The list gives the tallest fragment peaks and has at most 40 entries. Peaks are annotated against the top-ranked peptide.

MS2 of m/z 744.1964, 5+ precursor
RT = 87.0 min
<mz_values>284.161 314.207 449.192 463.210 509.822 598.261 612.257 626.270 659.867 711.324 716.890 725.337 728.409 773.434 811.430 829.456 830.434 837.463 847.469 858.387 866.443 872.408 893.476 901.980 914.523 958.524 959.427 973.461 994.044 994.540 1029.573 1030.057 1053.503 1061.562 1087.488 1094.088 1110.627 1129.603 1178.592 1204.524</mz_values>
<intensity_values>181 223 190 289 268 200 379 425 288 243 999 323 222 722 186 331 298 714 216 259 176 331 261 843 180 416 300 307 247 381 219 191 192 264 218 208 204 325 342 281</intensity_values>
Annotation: internal LVT (314.207) | y9++ (509.822) | y12++ (659.867) | y13++ (716.890) | b7 (728.409) | y14++ (773.434) | b8 (829.456) | y15++ (837.463) | y16-NH3++ (893.476) | y16++ (901.980) | y17++ (958.524) | y18++ (994.044) | y18++ 13C (994.540) | y19++ (1029.573) | y20++ (1094.088) | y21++ (1129.603) | b11 (1178.592)
Possible sequences: {"SKGWGLVTYADPAIAEAAIEQLNNADLGGRPIHIR": "fairly high, 90%"}
Modified residues: none | Monoisotopic mass: 3715.9434 Da | Precursor error: +0.6 ppm | Cleavages seen: 14 of 34 | Source protein: RRM domain-containing protein (Esi_0283_0009, D8LK87) | Organism: Ectocarpus siliculosus | Measured neutral mass: 3715.946 Da | Order not shown by the fragments: S1-V7, Y9-D11, P12-I14, N24-D26, L27-R35

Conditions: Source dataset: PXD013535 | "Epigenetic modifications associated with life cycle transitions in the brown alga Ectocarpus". The sample derives from Ectocarpus siliculosus. Conditions of this sample: strain: Ec32; material: histones from isolated nuclei; extract: acid-extracted histones, SDS-PAGE gel band, protease digest. Enzyme used for proteolysis: trypsin. The instrument in this experiment was Q Exactive HF-X; ions were fragmented by HCD.